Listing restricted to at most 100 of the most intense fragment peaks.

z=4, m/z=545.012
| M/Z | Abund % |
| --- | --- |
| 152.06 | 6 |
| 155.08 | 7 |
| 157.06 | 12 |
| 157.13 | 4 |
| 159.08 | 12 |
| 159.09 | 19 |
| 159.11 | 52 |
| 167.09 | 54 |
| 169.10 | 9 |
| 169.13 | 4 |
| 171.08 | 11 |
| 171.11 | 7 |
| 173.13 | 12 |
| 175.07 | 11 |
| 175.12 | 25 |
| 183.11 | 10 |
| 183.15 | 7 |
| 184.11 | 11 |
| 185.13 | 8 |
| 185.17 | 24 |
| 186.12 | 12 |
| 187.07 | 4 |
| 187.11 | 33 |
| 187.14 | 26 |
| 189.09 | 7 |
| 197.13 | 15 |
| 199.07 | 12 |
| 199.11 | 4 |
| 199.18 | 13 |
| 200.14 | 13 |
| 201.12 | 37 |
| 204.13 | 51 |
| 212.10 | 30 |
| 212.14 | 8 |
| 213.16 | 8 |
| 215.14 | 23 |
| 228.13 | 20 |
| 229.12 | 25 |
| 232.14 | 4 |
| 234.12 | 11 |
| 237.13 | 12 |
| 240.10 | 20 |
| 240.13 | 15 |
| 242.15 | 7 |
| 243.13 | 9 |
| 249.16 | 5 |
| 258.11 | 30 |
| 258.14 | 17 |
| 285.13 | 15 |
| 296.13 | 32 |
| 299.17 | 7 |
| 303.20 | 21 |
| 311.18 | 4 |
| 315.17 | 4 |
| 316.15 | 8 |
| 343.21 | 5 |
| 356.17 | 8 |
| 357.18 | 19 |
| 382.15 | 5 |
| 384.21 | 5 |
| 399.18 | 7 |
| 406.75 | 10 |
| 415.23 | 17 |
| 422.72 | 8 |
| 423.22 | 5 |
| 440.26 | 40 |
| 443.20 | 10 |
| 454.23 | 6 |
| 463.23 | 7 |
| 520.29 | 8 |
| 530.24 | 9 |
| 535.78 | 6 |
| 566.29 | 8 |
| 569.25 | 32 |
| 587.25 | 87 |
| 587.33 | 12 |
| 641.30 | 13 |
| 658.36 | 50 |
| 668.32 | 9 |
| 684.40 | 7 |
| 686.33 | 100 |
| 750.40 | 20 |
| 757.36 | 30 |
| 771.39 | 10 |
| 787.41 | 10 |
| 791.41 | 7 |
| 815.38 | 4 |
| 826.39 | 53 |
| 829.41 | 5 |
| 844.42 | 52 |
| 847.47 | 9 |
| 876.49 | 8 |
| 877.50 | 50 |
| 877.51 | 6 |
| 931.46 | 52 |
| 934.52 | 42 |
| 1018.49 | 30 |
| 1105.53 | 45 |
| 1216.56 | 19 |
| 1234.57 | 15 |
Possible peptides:
1. (+57.02)-HTFSGVASVESSSGEAFHVGK | possible, 60%
2. H(+57.02)TFSGVASVESSSGEAFHVGK | unlikely, 15%
Precursor neutral mass: 2176.019 Da
Ions assigned (first sequence): 686.33 = b6, 587.25 = b5, 167.09 = a1, 826.39 = b8-H2O, 931.46 = y9, 844.42 = y8, 204.13 = y2, 658.36 = y6, 1105.53 = y11, 440.26 = y4, 201.12 = VE-CO internal, 187.11 = y2-NH3, 569.25 = b5-H2O, 296.13 = b2, 258.11 = GEA internal, 757.36 = b7, 1018.49 = y10, 229.12 = VE internal, 303.20 = y3, 240.10 = GEA-H2O internal, 228.13 = GVA internal, 1216.56 = y12-H2O, 258.14 = VAS internal, 240.13 = VAS-H2O internal, 285.13 = FH internal, 1234.57 = y12, 587.33 = y5, 186.12 = y2-H2O, 157.06 = SS-H2O internal, 237.13 = HV internal, 159.08 = AS internal, 175.07 = SS internal, 787.41 = y7, 443.20 = b3, 530.24 = b4, 668.32 = b6-H2O, 356.17 = AFH internal, 422.72 = y8^2, 316.15 = SVE internal, 171.11 = VA internal, 463.23 = b9-H2O^2, 187.07 = GE internal, 315.17 = SGVA internal

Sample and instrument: Organism: Mus musculus. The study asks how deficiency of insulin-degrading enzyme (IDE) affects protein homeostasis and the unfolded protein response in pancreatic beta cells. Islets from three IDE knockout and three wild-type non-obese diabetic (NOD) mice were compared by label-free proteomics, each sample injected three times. Recorded for this sample: strain: NOD; material: pancreatic islets. Proteolytic enzyme: trypsin. The mass spectrometer used for acquisition was timsTOF. The software merged each recognised isotope cluster into one peak at charge 1.